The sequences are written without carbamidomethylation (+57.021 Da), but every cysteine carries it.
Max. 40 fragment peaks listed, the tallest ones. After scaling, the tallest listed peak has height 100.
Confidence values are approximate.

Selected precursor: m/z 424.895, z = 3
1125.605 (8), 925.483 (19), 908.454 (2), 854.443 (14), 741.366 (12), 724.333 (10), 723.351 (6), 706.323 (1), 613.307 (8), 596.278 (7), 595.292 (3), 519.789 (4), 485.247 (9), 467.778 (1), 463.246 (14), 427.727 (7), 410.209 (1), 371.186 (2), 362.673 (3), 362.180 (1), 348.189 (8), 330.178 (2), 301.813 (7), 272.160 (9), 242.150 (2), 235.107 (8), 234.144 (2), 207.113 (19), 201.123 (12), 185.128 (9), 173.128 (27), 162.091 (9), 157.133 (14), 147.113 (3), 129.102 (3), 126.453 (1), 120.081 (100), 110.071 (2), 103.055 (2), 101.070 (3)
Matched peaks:
mz,ion
147.11,y1
234.14,y2
485.25,y4
613.31,y5
741.37,y6
371.19,y6++
854.44,y7
427.73,y7++
519.79,y9++
1125.61,y10
235.11,b2
348.19,b3
925.48,b8
463.25,b8++
129.10,y1-H2O
595.29,y5-H2O
596.28,y5-NH3
723.35,y6-H2O
724.33,y6-NH3
362.18,y6-H2O++
362.67,y6-NH3++
330.18,b3-H2O
908.45,b8-NH3
207.11,a2
157.13,int IA-CO
173.13,int SI-CO
185.13,int IA
201.12,int SI
242.15,int LQ
272.16,int SIA
101.07,imm. Q
110.07,imm. H
120.08,imm. F
ID: FSIALQQHNSK
Confidence in the match: 0.99
Other candidates: -
PTMs: none
Calculated mass: 1271.6622 Da
Measured neutral mass: 1271.663 Da
Order not fixed by the main ion series: none

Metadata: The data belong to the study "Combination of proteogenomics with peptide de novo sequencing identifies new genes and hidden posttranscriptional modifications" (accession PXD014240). This sample is of Sordaria macrospora origin. Conditions of this sample: strain: R19027 (wild type); genotype: wild type; genome: PRJNA391581; material: mycelium; time: 7 days; medium: BMM liquid medium; method: trypsin digestion, pH 8. The peptides come from proteins digested with trypsin.